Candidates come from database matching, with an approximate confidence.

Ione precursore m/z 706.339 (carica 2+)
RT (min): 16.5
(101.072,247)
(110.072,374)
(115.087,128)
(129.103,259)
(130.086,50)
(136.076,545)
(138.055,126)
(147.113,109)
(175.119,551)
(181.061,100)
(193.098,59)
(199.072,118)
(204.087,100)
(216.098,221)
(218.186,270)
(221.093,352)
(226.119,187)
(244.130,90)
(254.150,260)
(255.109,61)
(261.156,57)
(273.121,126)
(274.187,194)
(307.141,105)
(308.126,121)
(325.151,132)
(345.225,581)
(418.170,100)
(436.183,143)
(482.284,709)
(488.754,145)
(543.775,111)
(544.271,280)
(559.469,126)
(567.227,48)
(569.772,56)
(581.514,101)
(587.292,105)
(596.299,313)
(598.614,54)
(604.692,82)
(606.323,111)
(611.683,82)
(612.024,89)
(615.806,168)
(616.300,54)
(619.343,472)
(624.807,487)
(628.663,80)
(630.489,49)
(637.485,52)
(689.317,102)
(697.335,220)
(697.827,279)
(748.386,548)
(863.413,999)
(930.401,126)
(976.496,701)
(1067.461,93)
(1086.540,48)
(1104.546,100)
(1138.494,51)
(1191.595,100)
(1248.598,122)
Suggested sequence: YGSQIDEHHAVR
Probability correct: 0.50
Alternative assignments: YGSQLDEHHAVR, 0.50
Leucine and isoleucine cannot be told apart here.
Interpreted peaks, assuming the first:
y1 +R: 175.119
y2 +V: 274.187
y3 +A: 345.225
y4 +H: 482.284
y5 +H: 619.343
y6 +E: 748.386
y7 +D: 863.413
y8 +I: 976.496
y8++: 488.754
y9 +Q: 1104.546
y10 +S: 1191.595
y10++: 596.299
y11 +G: 1248.598
y11++: 624.807
b2 +YG: 221.093
b3 +S: 308.126
b4 +Q: 436.183
b8: 930.401
b9 +H: 1067.461
b10 +A: 1138.494
y9-H2O: 1086.540
y9-H2O++: 543.775
y9-NH3++: 544.271
y10-H2O++: 587.292
y11-H2O++: 615.806
y11-NH3++: 616.300
b4-H2O: 418.170
a2: 193.098
p-H2O++: 697.335
p-NH3++: 697.827
SQ internal: 216.098
GSQ-H2O internal: 255.109
GSQ internal: 273.121
imm(Q): 101.072
imm(H): 110.072
imm(Y): 136.076

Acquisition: The digest was prepared with trypsin. The instrument in this experiment was Q Exactive.